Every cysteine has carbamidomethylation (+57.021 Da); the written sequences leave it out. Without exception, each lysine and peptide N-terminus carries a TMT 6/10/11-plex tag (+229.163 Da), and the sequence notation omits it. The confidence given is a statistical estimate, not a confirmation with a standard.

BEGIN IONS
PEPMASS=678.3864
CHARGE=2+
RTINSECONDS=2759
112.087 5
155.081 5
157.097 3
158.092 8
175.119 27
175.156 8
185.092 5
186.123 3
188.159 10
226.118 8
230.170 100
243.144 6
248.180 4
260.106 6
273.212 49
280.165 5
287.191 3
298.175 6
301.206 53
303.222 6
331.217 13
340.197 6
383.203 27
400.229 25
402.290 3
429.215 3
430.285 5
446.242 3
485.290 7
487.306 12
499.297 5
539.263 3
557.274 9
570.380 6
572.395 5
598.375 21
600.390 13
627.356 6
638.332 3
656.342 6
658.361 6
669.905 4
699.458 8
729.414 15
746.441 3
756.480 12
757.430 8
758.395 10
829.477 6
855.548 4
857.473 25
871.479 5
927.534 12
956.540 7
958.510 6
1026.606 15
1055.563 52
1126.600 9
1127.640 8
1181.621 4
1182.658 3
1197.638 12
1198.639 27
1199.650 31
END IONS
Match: APSIMQVPGAR [0.99]
Calculated mass: 1354.7594 Da
Share of listed intensity explained: 66%
Backbone bonds with an ion: 8 of 10
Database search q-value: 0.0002
Measured neutral mass: 1354.758 Da
Order not shown by the fragments: P8-A10
Peak assignments: 175.12: y1, 400.23: y4, 499.30: y5, 627.36: y6, 758.40: y7, 871.48: y8, 958.51: y9, 1055.56: y10, 301.21: b1, 485.29: b3, 598.38: b4, 729.41: b5, 857.47: b6, 956.54: b7, 158.09: y1-NH3, 383.20: y4-NH3, 273.21: a1, 570.38: a4, 829.48: a6, 155.08: internal PG, 157.10: internal PS-CO, 185.09: internal PS, 226.12: internal PGA, 260.11: internal MQ, 280.17: internal PSI-H2O, 298.18: internal PSI, 429.22: internal PSIM, 557.27: internal PSIMQ, 656.34: internal PSIMQV, 112.09: Imm-R-NH3, 230.17: cleaved tag
Probably co-isolated: TVGIVGVGNVGR (2+), giving 430.29: b2, 487.31: b3, 600.39: b4, 658.36: y7, 699.46: b5, 756.48: b6, 757.43: y8, 855.55: b7, 927.53: y10, 1026.61: b9

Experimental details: Protein digestion was performed with trypsin.